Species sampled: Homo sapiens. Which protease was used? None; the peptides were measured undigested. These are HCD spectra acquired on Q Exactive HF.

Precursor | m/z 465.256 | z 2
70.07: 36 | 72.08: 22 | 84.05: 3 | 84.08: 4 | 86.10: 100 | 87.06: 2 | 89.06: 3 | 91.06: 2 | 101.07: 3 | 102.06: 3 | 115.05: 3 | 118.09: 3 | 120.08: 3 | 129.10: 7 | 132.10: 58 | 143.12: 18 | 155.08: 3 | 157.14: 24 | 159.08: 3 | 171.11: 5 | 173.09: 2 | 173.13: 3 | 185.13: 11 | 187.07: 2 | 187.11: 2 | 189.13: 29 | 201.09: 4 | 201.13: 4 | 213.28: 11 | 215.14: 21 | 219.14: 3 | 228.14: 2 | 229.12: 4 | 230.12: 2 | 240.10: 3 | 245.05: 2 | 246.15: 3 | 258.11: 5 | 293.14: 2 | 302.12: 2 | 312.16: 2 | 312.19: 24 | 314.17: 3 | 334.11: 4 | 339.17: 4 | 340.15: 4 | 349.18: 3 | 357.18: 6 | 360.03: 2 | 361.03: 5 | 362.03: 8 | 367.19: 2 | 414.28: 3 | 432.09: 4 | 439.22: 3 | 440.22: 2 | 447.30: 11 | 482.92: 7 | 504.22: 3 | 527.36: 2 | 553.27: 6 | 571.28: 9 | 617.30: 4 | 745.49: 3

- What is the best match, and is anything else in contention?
  QEVVDLGGL (99%)

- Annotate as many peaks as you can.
  72.08 imm. V; 84.05 imm. E-18; 86.10 imm. L/I; 87.06 internal-GG-28; 101.07 a1; 102.06 imm. E; 115.05 internal-GG; 132.10 y1; 171.11 y2-18; 189.13 y2; 201.13 internal-EV-28; 228.14 y3-18; 229.12 internal-EV; 230.12 a2; 240.10 b2-18; 246.15 y3; 258.11 b2; 314.17 internal-VVD; 339.17 b3-18; 340.15 b3-17; 357.18 b3; 439.22 b4-17; 553.27 b5-18; 571.28 b5

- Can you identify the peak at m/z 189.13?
  m/z 189.13 represents y2, namely the last 2 residues (GL), charge 1+.

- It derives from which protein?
  Armadillo repeat-containing protein 6 (ARMC6, Q6NXE6), residues 311 to 319.

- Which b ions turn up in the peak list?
  b2, b3 and b5.